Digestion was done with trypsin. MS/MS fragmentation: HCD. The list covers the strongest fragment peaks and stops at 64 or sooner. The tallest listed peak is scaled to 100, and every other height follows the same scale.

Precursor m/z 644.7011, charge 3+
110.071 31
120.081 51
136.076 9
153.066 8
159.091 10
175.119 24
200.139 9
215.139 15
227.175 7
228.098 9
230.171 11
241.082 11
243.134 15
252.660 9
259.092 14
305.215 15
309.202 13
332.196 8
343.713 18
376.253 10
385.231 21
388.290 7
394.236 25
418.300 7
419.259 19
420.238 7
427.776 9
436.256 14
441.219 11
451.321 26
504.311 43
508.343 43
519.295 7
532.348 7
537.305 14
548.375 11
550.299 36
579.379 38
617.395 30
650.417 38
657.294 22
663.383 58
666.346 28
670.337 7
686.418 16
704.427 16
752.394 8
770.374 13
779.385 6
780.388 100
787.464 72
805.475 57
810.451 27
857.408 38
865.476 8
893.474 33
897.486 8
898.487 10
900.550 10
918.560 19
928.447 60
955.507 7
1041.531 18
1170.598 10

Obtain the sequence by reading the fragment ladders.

Precursor m/z 644.7011, charge 3+, neutral mass 1931.081 Da.

y ladder from the C-terminus, baseline water + proton = 19.018:
y1 451.321: +432.303 = K(+304.21)
y2 508.343: +57.022 = G
y3 579.379: +71.036 = A
y4 650.417: +71.038 = A
Gap between the last y ion and the whole peptide (MH+): 1281.67 = an unassigned stretch

The b series goes from the N-terminus, and its starting value is a proton (1.007):
b1 419.259: +418.252 = N with the terminal +304.21
b2 550.299: +131.040 = M
b3 663.383: +113.084 = L/I
b4 810.451: +147.068 = F
b5 897.486: +87.035 = S

From b 897.486, y 650.417 and the neutral mass: 385.19 = an unassigned stretch

Putting the steps together: (tmtpro)-NMLFS[gap 385.19]AAGK(tmtpro). This is not a full sequence. Mass does not tell L from I, so L stands for either.

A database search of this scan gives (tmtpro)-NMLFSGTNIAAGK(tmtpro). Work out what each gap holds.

385.19 = GTNI (calculated 385.196)
Its calculated mass is 1931.080 Da, and the precursor gives 1931.081.

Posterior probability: 99%
Fragment annotation: b3 = 663.383, immonium F = 120.081, y2 = 508.343, y4 = 650.417, y3 = 579.379, b2 = 550.299, b4 = 810.451, y1 = 451.321, b1 = 419.259, tag ion = 305.215, b5 = 897.486